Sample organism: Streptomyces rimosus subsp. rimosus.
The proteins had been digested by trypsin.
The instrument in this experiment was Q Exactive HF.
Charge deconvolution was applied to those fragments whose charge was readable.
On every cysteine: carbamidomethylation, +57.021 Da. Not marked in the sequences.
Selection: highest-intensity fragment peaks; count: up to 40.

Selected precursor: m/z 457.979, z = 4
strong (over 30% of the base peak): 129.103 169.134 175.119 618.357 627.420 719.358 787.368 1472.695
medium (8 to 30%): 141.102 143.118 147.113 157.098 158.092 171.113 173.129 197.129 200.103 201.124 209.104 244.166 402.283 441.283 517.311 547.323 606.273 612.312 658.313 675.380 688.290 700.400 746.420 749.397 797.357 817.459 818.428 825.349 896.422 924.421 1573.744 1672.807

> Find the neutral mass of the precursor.
Computed: 1827.887 Da. Method: (m/z − 1.00728) × 4.

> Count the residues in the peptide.
16 residues in total.

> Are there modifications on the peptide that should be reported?
No modification to report.

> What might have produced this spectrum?
GVVTADRDEHMTDVKR, probability 99%

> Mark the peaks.
175.119: y1, 402.283: y3, 517.311: y4, 618.357: y5, 749.397: y6, 1472.695: y12, 1573.744: y13, 787.368: y13++, 1672.807: y14, 157.098: b2, 606.273: b11++, 158.092: y1-NH3, 129.103: a2, 173.129: internal VT-CO, 201.124: internal VT

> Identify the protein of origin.
NAD-dependent malic enzyme (SRIMR7_13035, A0ABY3YYS3), residues 250 to 265.

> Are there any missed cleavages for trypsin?
The peptide has 2, after R7 and K15.